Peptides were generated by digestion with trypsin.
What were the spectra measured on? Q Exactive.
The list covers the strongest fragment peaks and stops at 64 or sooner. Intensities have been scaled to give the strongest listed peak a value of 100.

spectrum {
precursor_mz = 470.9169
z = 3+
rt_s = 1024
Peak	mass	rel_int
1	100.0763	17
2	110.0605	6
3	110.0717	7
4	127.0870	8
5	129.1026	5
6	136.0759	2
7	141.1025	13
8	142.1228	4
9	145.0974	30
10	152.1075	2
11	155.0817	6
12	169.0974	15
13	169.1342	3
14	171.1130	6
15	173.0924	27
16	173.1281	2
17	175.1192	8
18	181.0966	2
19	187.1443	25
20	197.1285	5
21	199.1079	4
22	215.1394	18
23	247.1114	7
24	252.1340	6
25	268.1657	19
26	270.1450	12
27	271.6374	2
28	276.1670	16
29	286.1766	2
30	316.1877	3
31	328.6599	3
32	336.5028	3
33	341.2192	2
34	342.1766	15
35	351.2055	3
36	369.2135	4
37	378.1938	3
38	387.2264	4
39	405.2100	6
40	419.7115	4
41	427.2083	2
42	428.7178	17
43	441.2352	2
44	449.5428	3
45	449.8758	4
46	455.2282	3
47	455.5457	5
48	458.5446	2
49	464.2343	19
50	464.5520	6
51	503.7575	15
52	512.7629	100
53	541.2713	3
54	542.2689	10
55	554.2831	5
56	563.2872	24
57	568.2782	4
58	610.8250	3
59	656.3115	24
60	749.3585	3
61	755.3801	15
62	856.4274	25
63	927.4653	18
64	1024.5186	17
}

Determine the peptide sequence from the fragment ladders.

The precursor, m/z 470.9169 with charge state 3+, has neutral mass 1409.729 Da.

From a start of water plus a proton (19.018), the y ions read from the C-terminal end:
y1 175.1192: +156.1014 = R
y2 276.1670: +101.0478 = T
y3 405.2100: +129.0430 = E
y4 542.2689: +137.0589 = H
y5 656.3115: +114.0426 = N
y6 755.3801: +99.0686 = V
y7 856.4274: +101.0473 = T
y8 927.4653: +71.0379 = A
y9 1024.5186: +97.0533 = P
Final y -> MH+: 386.22 = an unread stretch

b ladder (N-terminus first), start = proton (1.007):
b2 173.0924: +172.0851 = a gap (could be A + T, in either order)
b3 286.1766: +113.0842 = L/I
b4 387.2264: +101.0498 = T

From these steps alone: [172.0851]LTPATVNHETR. L is written for L/I.

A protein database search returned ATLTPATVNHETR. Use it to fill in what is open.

- AT: calculated 172.085, observed 172.0851
Total: 1409.726 Da calculated, 1409.729 Da from the precursor.

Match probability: 0.99
Identified fragments: 175.1192 [y1], 276.1670 [y2], 405.2100 [y3], 542.2689 [y4], 271.6374 [y4 2+], 656.3115 [y5], 328.6599 [y5 2+], 755.3801 [y6], 378.1938 [y6 2+], 856.4274 [y7], 428.7178 [y7 2+], 927.4653 [y8], 464.2343 [y8 2+], 1024.5186 [y9], 512.7629 [y9 2+], 563.2872 [y10 2+], 173.0924 [b2], 286.1766 [b3], 387.2264 [b4], 419.7115 [y7-H2O 2+], 455.2282 [y8-H2O 2+], 554.2831 [y10-H2O 2+], 610.8250 [y11-H2O 2+], 155.0817 [b2-H2O], 268.1657 [b3-H2O], 369.2135 [b4-H2O], 145.0974 [a2], 141.1025 [internal-PA-CO], 169.0974 [internal-PA], 171.1130 [internal-TP-CO], 181.0966 [internal-TP-H2O], 187.1443 [internal-TL-CO], 197.1285 [internal-TL-H2O], 199.1079 [internal-TP], 215.1394 [internal-TL], 252.1340 [internal-TPA-H2O], 270.1450 [internal-TPA], 316.1877 [internal-TLT], 110.0717 [imm H]